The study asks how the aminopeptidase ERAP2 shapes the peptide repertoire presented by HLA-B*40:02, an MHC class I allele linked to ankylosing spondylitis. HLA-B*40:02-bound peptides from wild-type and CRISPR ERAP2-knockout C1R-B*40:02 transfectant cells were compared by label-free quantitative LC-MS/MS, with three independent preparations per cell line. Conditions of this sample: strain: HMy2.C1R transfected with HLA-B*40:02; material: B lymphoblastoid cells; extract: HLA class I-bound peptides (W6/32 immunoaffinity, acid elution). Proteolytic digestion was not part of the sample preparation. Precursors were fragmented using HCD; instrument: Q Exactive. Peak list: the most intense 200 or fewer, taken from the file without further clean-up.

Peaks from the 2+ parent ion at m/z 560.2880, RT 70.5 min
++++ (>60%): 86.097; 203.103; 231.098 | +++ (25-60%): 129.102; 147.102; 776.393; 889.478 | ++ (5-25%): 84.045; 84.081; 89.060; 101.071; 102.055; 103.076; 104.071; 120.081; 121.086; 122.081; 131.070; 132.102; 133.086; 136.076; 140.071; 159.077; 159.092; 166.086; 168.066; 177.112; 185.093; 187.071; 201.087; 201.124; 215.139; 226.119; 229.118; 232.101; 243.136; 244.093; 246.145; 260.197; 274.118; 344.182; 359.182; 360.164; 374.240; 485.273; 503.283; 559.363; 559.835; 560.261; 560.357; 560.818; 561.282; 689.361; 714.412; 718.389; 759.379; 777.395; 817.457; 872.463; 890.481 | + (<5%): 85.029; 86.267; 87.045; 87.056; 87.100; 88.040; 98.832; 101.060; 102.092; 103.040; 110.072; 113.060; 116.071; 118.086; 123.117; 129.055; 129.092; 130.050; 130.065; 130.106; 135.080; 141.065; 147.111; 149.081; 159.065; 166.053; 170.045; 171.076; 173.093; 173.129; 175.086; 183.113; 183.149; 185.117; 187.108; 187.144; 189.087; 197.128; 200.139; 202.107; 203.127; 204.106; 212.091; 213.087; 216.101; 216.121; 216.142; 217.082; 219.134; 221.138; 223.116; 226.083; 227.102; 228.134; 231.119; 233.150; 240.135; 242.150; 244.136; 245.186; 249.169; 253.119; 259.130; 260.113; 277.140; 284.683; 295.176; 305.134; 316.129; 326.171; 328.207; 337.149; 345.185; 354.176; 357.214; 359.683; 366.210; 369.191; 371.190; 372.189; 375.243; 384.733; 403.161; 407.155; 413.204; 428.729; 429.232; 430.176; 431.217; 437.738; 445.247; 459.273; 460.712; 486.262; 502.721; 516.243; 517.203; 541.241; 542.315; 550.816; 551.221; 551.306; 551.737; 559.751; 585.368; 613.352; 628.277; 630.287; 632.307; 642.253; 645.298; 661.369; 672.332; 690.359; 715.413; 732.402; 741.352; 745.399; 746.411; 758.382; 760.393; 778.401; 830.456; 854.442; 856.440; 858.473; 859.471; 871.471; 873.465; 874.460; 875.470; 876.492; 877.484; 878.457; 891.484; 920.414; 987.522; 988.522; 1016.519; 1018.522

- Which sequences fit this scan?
  TEISWENKL
Match probability: 99%
Could also be: none in contention

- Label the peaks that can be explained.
    132.102 y1
  260.197 y2
  374.240 y3
  503.283 y4
  689.361 y5
  776.393 y6
  889.478 y7
  445.247 y7++
  1018.522 y8
  231.098 b2
  344.182 b3
  431.217 b4
  357.214 y3-NH3
  485.273 y4-H2O
  672.332 y5-NH3
  758.382 y6-H2O
  871.471 y7-H2O
  213.087 b2-H2O
  326.171 b3-H2O
  413.204 b4-H2O
  203.103 a2
  173.129 IS-CO internal
  183.113 IS-H2O internal
  201.124 IS internal
  215.139 EI-CO internal
  226.083 EN-H2O internal
  243.136 EI internal
  244.093 EN internal
  274.118 SW internal
  316.129 WE internal
  354.176 ENK-H2O internal
  372.189 ENK internal
  403.161 SWE internal
  516.243 EISW internal
  517.203 SWEN internal
  84.045 immonium E-H2O
  84.081 immonium K-NH3
  86.097 immonium L/I
  87.056 immonium N
  102.055 immonium E
  159.092 immonium W
  204.106 a2 isotope
  216.142 EI-CO internal isotope
  232.101 b2 isotope
  345.185 b3 isotope
  375.243 y3 isotope
  690.359 y5 isotope
  777.395 y6 isotope
  778.401 y6 2nd isotope
  890.481 y7 isotope
  891.484 y7 2nd isotope

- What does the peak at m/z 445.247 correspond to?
  m/z 445.247 is assigned as y7++, that is, the last 7 residues (ISWENKL), charge 2+.

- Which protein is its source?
  Non-selective voltage-gated ion channel VDAC3 (VDAC3, Q9Y277), residues 83 to 91.